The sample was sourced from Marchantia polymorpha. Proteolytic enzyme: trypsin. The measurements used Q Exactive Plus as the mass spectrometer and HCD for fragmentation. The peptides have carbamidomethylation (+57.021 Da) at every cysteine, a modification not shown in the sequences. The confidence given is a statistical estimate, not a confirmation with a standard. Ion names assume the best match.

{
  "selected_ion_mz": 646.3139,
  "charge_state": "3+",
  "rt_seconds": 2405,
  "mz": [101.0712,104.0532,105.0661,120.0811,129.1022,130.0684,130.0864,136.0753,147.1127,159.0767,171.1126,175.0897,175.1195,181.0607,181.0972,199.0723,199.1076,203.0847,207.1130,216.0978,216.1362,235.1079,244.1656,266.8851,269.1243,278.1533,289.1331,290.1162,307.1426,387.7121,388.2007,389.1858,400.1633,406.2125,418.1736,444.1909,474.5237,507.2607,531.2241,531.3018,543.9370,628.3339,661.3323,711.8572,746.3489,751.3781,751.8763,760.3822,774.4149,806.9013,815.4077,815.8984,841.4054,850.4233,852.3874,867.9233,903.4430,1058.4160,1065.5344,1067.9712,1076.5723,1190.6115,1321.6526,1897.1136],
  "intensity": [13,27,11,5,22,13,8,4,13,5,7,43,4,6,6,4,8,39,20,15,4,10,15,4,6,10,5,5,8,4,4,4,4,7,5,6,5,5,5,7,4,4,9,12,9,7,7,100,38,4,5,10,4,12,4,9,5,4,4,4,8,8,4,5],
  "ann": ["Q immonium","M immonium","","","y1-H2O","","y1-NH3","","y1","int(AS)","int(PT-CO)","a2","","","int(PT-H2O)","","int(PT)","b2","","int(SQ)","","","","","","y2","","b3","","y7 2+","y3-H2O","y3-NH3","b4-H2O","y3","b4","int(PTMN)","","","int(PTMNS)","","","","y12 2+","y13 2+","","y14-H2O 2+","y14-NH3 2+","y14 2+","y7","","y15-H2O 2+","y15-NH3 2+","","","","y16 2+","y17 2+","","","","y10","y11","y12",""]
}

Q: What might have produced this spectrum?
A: MASQPTMNSSKPATVQMK
Confidence: firm

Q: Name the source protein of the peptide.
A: Uncharacterized protein (AXG93_1860s1430, A0A176VFV6), residues 239 to 256.

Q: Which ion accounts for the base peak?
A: The signal at m/z 760.3822 is annotated y14 2+: the last 14 residues (PTMNSSKPATVQMK), charge 2+.

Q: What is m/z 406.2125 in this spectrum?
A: m/z 406.2125 is y3: the last 3 residues (QMK), charge 1+.